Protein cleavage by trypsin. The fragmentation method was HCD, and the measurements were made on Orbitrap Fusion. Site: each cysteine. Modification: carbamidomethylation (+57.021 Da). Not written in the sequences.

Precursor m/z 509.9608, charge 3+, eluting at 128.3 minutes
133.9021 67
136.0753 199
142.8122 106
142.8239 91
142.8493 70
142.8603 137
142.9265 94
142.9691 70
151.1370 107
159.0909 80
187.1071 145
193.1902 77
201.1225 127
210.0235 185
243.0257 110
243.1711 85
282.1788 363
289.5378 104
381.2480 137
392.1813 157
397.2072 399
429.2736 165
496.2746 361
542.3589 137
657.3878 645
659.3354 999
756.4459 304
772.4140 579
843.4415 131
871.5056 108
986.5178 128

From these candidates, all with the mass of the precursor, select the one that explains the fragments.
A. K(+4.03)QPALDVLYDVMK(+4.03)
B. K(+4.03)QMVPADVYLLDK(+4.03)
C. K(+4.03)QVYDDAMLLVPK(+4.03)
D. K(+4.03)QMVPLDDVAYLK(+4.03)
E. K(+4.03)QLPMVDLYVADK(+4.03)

A = K(+4.03)QPALDVLYDVMK(+4.03). Matched fragment ions of the b and y series: 12 for A, 1 for B, 1 for C, 1 for D and 1 for E.

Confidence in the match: near certain, 99%
Annotation: 659.3354 is y5, 657.3878 is b6, 772.4140 is y6, 397.2072 is int. PALD, 282.1788 is y2, 496.2746 is y4, 756.4459 is b7, 136.0753 is immonium Y, 429.2736 is b4, 392.1813 is int. LYD, 542.3589 is b5, 381.2480 is y3, 986.5178 is y8, 871.5056 is y7, 151.1370 is y1, 243.1711 is b2-H2O